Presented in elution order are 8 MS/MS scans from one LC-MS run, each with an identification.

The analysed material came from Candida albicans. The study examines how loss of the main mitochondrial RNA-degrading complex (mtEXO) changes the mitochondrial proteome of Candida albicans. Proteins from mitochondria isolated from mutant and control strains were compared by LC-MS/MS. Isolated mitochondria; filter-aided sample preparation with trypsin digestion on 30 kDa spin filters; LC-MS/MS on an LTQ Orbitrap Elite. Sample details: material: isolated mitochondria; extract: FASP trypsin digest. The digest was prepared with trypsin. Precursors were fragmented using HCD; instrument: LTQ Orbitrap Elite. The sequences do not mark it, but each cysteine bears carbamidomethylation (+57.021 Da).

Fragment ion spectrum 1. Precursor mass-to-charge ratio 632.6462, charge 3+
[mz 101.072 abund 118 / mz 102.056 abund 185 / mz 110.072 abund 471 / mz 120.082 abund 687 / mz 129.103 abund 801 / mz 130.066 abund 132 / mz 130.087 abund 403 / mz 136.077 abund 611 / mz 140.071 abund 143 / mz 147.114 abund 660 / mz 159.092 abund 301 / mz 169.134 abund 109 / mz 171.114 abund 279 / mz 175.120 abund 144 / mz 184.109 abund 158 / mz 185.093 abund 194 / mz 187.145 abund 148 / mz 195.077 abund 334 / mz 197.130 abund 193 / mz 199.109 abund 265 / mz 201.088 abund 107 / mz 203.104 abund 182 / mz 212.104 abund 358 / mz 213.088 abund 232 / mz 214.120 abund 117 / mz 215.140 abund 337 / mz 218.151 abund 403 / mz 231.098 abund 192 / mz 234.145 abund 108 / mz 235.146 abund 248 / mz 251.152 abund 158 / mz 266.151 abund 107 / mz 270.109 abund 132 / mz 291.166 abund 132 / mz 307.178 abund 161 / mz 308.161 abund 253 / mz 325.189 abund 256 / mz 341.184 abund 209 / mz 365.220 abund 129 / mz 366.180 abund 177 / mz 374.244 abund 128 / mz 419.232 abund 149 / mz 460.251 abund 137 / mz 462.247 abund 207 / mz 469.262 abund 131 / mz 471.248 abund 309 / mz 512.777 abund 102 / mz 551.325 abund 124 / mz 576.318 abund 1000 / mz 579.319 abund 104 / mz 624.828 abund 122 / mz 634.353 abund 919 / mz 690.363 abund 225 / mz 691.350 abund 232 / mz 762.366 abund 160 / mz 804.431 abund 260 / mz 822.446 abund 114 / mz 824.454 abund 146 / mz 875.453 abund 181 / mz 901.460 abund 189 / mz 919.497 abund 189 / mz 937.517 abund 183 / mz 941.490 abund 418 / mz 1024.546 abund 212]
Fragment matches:
imm. E	102.056
imm. H	110.072
y1-18	129.103
y1-17	130.087
y1	147.114
imm. W	159.092
a2	171.114
b2	199.109
y2	218.151
y4	374.244
y9^2	469.262
y10^2	512.777
y8-18	822.446
y9-18	919.497
y9	937.517
y10	1024.546
What it could be:
- TPTEAAWDSPESHIGVAK (confidence 0.90)
Calculated monoisotopic mass: 1894.9061 Da; Share of listed intensity explained: 30%; Bond coverage: 6 of 17; Protein: Cystathionine beta-synthase (CYS4, Q59T95); Position in protein: 125-142; Taxon: Candida albicans; Observed mass: 1894.917 Da
Likely interfering peptide: NPLHIDPNFAK (2+), giving b2 212.104, b3 325.189, y3 365.220, b4 462.247, y5 576.318, b6 690.363, y7 804.431, b8 901.460, y8 941.490

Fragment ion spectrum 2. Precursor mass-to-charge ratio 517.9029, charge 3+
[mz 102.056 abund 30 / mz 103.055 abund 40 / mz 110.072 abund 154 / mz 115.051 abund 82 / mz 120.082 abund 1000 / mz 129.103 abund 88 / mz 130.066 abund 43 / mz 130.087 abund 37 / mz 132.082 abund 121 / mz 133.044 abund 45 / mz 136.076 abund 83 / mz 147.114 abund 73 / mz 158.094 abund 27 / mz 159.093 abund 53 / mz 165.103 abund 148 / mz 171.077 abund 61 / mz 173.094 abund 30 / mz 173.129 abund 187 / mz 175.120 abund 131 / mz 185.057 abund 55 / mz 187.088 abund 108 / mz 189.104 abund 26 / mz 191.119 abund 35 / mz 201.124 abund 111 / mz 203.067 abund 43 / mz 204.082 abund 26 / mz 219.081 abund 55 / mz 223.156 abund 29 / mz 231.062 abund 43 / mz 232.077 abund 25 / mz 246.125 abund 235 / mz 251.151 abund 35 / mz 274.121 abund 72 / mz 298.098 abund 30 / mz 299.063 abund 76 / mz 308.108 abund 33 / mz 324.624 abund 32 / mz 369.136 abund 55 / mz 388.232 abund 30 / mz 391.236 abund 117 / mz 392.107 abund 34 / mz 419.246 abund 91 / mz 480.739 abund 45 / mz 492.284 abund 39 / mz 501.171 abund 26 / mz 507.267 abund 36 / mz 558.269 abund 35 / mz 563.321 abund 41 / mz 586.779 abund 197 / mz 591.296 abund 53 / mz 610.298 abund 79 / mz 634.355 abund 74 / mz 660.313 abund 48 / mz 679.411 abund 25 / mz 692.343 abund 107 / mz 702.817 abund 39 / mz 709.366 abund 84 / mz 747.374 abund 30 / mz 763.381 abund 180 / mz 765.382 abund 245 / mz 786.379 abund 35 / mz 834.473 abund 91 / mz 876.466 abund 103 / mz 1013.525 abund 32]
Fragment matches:
imm. H	110.072
imm. F	120.082
imm. C(cam)	133.044
y1-17	158.094
y1	175.120
b2	308.108
internal ACH	369.136
internal CAC	392.107
y3	419.246
y9^2	507.267
y5	591.296
y6	692.343
y12^2	702.817
y7	763.381
y8	876.466
y9	1013.525
What it could be:
- FCACHLATGDMLR (confidence 0.99)
Calculated monoisotopic mass: 1550.6792 Da; Share of listed intensity explained: 39%; Bond coverage: 9 of 12; Protein: Adenylate kinase (ADK1, Q5A4Q1); Position in protein: 57-69; Taxon: Candida albicans; Observed mass: 1550.687 Da

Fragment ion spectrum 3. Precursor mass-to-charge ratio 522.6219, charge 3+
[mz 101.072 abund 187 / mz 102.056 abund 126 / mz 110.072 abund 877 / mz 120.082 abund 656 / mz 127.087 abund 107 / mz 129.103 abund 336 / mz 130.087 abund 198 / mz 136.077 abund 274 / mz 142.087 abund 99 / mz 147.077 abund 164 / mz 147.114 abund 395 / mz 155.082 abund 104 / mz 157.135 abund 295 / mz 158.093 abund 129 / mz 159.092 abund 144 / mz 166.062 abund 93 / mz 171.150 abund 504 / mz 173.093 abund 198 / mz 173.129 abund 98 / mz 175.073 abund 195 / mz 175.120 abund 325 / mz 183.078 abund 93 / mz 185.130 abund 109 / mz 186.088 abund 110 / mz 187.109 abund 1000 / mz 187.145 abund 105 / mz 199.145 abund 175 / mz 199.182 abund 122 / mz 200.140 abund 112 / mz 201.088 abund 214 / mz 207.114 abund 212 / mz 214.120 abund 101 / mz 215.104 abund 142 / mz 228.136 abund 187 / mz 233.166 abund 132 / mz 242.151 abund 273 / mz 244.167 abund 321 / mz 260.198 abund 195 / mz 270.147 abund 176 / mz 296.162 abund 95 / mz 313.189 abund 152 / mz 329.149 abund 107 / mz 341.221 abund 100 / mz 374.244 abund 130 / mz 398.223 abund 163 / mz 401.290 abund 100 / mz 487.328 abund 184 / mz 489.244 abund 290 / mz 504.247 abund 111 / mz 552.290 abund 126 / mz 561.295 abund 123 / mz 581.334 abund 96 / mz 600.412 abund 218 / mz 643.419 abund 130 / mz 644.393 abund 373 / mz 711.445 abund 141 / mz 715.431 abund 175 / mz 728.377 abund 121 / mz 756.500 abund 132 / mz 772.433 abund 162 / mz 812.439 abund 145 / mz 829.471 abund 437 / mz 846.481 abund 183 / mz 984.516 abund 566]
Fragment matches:
imm. E	102.056
imm. H	110.072
imm. F	120.082
a2	157.135
y1-17	158.093
y1	175.120
b2	185.130
internal GGA	186.088
internal GIG	228.136
internal LGIG	341.221
internal FIH	398.223
y5	489.244
y11-18^2	552.290
y11^2	561.295
y8	772.433
y10	984.516
What it could be:
- IAFIHPDLGIGGAER (confidence 0.90)
Calculated monoisotopic mass: 1564.8362 Da; Share of listed intensity explained: 31%; Bond coverage: 6 of 14; Protein: Alpha-1,3/1,6-mannosyltransferase ALG2 (ALG2, Q59LF2); Position in protein: 10-24; Taxon: Candida albicans; Observed mass: 1564.844 Da

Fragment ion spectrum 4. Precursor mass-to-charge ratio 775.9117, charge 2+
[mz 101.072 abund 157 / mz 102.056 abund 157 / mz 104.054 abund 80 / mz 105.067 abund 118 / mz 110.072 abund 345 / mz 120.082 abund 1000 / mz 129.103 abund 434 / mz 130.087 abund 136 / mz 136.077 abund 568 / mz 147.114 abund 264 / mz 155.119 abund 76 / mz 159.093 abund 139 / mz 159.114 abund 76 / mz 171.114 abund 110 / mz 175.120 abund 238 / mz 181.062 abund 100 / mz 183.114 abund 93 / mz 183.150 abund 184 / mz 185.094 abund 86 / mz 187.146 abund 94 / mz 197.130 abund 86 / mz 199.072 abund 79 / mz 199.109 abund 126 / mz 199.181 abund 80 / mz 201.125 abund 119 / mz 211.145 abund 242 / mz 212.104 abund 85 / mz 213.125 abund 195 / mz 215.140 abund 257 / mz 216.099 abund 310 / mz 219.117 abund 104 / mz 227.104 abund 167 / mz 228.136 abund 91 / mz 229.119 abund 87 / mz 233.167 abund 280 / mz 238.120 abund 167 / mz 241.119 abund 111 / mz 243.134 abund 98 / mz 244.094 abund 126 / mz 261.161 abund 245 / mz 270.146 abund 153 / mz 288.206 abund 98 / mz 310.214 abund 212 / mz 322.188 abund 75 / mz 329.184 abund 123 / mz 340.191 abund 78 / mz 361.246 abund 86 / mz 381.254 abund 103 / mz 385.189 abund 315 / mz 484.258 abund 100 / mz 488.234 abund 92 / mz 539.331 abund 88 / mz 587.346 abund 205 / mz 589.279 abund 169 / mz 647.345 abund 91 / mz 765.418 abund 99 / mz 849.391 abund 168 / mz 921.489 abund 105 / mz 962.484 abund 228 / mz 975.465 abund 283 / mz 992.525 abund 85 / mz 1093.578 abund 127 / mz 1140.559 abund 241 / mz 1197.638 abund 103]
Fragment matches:
imm. Q	101.072
imm. F	120.082
y1-18	129.103
y1-17	130.087
y1	147.114
a2	233.167
b2	261.161
internal LSQ	329.184
y6	647.345
y8	849.391
y9	962.484
What it could be:
- FLSQILSDGTLNDK (confidence 0.90)
Calculated monoisotopic mass: 1549.7988 Da; Share of listed intensity explained: 29%; Bond coverage: 5 of 13; Protein: RNA-binding ribosome biosynthesis protein (MAK21, Q5ANI8); Position in protein: 282-295; Taxon: Candida albicans; Observed mass: 1549.809 Da

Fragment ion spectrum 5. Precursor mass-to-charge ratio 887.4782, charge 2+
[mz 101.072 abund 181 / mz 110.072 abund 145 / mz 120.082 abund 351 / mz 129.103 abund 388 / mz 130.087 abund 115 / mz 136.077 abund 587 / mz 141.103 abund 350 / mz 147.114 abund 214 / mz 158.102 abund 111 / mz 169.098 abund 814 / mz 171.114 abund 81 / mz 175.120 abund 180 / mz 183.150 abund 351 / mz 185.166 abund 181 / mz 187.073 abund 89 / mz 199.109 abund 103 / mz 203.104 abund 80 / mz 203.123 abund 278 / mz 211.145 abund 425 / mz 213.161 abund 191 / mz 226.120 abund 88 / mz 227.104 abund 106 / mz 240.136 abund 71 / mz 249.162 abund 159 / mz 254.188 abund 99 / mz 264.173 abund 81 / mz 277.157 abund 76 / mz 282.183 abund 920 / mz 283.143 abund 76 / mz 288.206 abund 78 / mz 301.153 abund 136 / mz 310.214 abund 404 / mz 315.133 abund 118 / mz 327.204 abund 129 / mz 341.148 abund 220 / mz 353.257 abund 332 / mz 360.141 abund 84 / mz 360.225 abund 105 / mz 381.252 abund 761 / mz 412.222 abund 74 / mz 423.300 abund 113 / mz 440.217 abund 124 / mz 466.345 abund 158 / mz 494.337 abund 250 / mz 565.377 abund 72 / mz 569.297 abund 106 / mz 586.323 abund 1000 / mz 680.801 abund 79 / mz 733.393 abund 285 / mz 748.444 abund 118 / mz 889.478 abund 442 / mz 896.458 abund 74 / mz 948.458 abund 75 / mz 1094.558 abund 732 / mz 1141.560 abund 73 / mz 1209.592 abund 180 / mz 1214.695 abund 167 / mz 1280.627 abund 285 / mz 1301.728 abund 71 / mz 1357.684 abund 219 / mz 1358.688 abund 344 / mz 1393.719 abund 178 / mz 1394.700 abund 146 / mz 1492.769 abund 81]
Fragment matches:
imm. F	120.082
y1-18	129.103
y1-17	130.087
imm. Y	136.077
a2	141.103
y1	147.114
b2	169.098
internal PT-28	171.114
internal PI-28	183.150
internal IV-28	185.166
internal AD	187.073
internal PT	199.109
internal PI	211.145
internal IV	213.161
internal PE	227.104
a3	254.188
b3-18	264.173
b3	282.183
internal PIV	310.214
internal PEN	341.148
a4	353.257
y3	360.225
b4	381.252
internal PIVI	423.300
internal PENV	440.217
a5	466.345
b5	494.337
b6	565.377
y5-17	569.297
y5	586.323
y6	733.393
y7	896.458
y9	1094.558
y10	1209.592
y11	1280.627
y12	1393.719
y13	1492.769
What it could be:
- APIVIADPTYFPENVK (confidence 0.99)
Calculated monoisotopic mass: 1772.9349 Da; Share of listed intensity explained: 74%; Bond coverage: 11 of 15; Protein: Rab GDP dissociation inhibitor (GDI1, A0A1D8PFX8); Position in protein: 280-295; Taxon: Candida albicans; Observed mass: 1772.942 Da

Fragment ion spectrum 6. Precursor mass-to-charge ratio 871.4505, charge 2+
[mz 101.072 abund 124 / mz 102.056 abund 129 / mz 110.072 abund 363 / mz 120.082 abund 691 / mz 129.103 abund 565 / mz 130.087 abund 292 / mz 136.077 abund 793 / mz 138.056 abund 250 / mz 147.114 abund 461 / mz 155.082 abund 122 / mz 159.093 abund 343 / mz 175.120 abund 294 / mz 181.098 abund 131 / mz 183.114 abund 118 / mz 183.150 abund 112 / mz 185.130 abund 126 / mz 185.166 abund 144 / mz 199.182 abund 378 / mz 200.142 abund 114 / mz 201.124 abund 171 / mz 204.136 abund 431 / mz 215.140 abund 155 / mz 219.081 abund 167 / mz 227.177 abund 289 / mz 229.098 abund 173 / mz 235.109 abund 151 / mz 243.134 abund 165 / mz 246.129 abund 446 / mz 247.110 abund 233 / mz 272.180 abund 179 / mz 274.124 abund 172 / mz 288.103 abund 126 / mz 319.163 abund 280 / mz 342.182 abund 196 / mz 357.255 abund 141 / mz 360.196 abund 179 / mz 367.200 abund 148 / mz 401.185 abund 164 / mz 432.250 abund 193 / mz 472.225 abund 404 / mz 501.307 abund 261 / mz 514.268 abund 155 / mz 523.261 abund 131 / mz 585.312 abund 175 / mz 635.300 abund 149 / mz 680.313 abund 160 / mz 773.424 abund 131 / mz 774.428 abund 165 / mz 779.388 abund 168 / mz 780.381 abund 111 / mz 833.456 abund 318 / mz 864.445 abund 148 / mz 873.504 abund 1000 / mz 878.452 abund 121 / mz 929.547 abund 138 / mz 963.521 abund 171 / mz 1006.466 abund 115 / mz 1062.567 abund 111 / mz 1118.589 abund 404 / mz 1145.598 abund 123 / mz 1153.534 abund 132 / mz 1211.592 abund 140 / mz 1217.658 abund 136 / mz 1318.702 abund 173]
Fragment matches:
imm. E	102.056
imm. H	110.072
imm. F	120.082
y1-18	129.103
y1-17	130.087
y1	147.114
imm. W	159.093
y2	204.136
a2	272.180
y3	319.163
y4	432.250
b4	472.225
b6	680.313
b7	779.388
y8	864.445
b8	878.452
y9	963.521
b11	1211.592
What it could be:
- WLDGAHVVFGEVLDGK (confidence 0.99)
Calculated monoisotopic mass: 1740.8835 Da; Share of listed intensity explained: 35%; Bond coverage: 9 of 15; Protein: Peptidyl-prolyl cis-trans isomerase (CYP5, A0A1D8PKL0); Position in protein: 156-171; Taxon: Candida albicans; Observed mass: 1740.886 Da

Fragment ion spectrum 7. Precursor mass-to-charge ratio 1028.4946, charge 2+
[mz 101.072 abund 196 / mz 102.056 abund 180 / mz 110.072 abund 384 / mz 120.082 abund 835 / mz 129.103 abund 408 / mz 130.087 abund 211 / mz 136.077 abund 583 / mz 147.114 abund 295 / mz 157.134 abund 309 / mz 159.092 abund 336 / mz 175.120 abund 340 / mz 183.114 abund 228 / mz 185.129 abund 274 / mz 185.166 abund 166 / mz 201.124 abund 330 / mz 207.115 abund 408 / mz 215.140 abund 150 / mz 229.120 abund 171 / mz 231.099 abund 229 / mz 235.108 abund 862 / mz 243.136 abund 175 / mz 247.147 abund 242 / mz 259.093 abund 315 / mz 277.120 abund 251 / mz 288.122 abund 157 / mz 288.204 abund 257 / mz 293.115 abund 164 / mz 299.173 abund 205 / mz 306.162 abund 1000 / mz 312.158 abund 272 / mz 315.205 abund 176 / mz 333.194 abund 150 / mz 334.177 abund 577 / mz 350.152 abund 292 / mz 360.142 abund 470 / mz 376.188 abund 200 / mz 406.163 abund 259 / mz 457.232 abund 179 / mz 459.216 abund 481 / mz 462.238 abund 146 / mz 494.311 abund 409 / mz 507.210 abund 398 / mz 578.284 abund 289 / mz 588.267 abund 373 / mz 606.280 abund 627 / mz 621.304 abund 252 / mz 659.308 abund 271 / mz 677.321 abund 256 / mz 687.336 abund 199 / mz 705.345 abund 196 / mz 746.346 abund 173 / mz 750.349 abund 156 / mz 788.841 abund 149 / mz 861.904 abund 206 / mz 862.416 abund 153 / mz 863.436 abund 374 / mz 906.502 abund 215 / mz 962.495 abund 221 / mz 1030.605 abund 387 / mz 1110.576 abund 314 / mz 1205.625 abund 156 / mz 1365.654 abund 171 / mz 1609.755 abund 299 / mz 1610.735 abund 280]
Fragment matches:
imm. E	102.056
imm. F	120.082
y1	175.120
a2	207.115
b2	235.108
y2	306.162
b3	334.177
internal VIDE	457.232
b10-18^2	588.267
y5	621.304
y6	750.349
y14^2	861.904
y7	863.436
y8	962.495
y10	1205.625
y11	1365.654
What it could be:
- SFVIDECDKVLESIDMR (confidence 0.99)
Calculated monoisotopic mass: 2054.9653 Da; Share of listed intensity explained: 32%; Bond coverage: 10 of 16; Protein: ATP-dependent RNA helicase SUB2 (SUB2, A0A1D8PKZ3); Position in protein: 198-214; Taxon: Candida albicans; Observed mass: 2054.975 Da

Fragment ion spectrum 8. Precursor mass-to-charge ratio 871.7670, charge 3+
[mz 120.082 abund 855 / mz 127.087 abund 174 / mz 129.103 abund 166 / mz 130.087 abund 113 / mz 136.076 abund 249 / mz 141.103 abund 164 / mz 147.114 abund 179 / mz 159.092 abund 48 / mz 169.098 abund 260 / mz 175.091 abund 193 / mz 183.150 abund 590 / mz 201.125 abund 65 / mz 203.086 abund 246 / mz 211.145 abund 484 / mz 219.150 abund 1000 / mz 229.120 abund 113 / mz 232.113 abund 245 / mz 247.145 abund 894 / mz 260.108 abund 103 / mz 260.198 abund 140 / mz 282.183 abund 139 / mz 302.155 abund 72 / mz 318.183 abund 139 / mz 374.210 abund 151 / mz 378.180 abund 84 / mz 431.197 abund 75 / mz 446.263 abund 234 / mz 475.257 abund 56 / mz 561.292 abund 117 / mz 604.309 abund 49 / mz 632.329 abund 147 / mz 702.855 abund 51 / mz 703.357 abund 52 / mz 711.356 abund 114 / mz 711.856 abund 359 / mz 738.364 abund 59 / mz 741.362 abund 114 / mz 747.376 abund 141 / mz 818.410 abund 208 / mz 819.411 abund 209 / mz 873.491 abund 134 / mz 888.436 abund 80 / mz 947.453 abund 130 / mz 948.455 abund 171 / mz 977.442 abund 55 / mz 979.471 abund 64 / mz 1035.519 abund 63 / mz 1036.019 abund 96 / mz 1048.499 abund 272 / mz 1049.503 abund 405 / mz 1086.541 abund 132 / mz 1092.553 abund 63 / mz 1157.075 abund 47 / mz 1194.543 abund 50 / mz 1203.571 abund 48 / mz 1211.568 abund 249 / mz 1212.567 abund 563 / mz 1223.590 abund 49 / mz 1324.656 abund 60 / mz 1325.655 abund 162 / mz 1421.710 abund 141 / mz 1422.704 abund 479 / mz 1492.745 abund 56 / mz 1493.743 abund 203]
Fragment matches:
imm. F	120.082
y1-18	129.103
y1-17	130.087
y1	147.114
a2	175.091
b2	203.086
b3	302.155
b4	431.197
y17^2	1035.519
y17^2 isotope	1036.019
y9	1086.541
y10	1223.590
What it could be:
- AMVEILDDFVEKHPEELDNIEK (confidence 0.90)
Calculated monoisotopic mass: 2612.2680 Da; Share of listed intensity explained: 18%; Bond coverage: 7 of 21; Protein: Uncharacterized protein (CAALFM_C601560WA, Q5A4L1); Position in protein: 36-57; Taxon: Candida albicans; Observed mass: 2612.279 Da
Likely interfering peptide: CVVDDKVDSDDYSDLFSYICAK (3+), giving b2 260.108, y3 378.180, y6 741.362, y7 888.436, y10 1203.571